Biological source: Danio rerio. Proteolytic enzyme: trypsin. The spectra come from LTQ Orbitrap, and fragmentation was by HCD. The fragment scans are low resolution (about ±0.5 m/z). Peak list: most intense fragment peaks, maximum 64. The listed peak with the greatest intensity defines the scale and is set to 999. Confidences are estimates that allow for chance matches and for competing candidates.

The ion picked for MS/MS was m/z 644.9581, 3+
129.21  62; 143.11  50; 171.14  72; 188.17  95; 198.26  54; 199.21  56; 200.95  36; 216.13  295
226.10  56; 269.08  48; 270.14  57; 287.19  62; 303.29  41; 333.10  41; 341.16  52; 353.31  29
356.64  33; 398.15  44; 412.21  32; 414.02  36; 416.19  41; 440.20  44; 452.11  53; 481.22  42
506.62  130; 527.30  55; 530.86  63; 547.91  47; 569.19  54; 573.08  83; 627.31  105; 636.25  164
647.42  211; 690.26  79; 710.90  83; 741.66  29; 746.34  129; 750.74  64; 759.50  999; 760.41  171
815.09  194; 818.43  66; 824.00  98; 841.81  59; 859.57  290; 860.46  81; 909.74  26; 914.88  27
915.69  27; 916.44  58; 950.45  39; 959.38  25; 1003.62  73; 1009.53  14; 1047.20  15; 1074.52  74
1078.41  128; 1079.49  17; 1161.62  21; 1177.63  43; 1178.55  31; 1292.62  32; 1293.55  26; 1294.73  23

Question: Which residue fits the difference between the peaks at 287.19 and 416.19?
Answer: Peak-to-peak difference 129.00; matches glutamate (E), residue mass 129.04.

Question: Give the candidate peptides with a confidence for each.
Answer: NTAEPQDVEMKEEEQR (high)

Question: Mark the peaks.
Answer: a2 188.17, b2 216.13, b3-H2O 269.08, b3-NH3 270.14, b3 287.19, y2 303.29, b4-H2O 398.15, b4 416.19, y12^3 506.62, y5 690.26, y11^2 710.90, y12^2 759.50, y13-H2O^2 815.09, y6 818.43, y13^2 824.00, y14^2 859.57, y8 1078.41, y8 13C 1079.49, y9 1177.63, y9 13C 1178.55, y10 1292.62, y10 13C 1293.55

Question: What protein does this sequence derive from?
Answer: 26S proteasome non-ATPase regulatory subunit 3 (psmd3, Q6NYV1), residues 16 to 31.